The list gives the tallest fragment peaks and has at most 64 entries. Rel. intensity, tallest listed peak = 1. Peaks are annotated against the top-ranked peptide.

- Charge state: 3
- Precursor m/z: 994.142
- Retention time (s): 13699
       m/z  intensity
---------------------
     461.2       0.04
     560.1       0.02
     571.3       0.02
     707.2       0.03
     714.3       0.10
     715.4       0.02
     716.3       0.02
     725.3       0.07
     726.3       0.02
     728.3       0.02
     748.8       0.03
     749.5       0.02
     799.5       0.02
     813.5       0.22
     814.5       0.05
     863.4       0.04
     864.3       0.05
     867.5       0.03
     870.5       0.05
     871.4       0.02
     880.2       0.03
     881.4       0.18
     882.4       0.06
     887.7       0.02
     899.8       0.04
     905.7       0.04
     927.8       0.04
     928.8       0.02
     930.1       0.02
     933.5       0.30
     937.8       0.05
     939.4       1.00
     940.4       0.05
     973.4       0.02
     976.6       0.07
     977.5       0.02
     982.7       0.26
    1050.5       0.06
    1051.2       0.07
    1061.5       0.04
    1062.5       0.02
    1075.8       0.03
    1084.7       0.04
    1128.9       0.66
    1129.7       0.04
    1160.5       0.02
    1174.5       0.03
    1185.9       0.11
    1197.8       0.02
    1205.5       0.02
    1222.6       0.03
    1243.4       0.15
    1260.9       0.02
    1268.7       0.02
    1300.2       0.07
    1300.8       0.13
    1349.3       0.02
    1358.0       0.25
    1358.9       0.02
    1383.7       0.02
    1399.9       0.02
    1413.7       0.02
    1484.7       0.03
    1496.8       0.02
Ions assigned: 725.3: y6+, 881.4: y7+, 1222.6: y10+, 1484.7: y12+, 1084.7: y19++, 461.2: b2+, 714.3: b5+, 813.5: b6+, 870.5: b7+, 1197.8: b10+, 1268.7: b11+, 1383.7: b12+, 1496.8: b13+, 1128.9: b19++, 1185.9: b20++, 1243.4: b21++, 1300.2: b22++, 1358.0: b23++, 707.2: y6-H2O+, 863.4: y7-H2O+, 864.3: y7-NH3+, 715.4: b5+ isotope, 726.3: y6+ isotope, 814.5: b6+ isotope, 871.4: b7+ isotope, 882.4: y7+ isotope
Sequences that fit:
1. [TMT6plex]-C[Carbamidomethyl]APGVVGPTEADIDFDIIRNDNDTF 99%
Molecular formula: C126[13C]4H199N32[15N]O45S
Theoretical neutral mass: 2979.4123 Da
Intensity explained: 46%
Bond coverage: 15 of 24
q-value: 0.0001
Source protein: Filamin A (Flna, A0A8I5ZV49)
Location: 810-834
Organism: Rattus norvegicus
Neutral mass: 2979.404 Da
Specificity: one end was not made by the enzyme
Residues whose order the peaks leave open: C1-A2, P3-V5, P8-E10, D14-F15, D16-I18, T24-F25

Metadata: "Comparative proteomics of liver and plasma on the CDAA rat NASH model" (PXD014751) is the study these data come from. Organism(s): Rattus norvegicus. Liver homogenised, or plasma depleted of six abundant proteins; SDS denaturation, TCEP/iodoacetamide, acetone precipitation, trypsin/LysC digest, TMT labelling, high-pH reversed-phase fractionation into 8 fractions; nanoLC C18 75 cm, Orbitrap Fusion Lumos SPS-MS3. Proteins were proteolysed with trypsin. Precursors were fragmented using CID; instrument: Orbitrap Fusion Lumos. Low-resolution MS/MS; allow 0.5 m/z on fragment masses.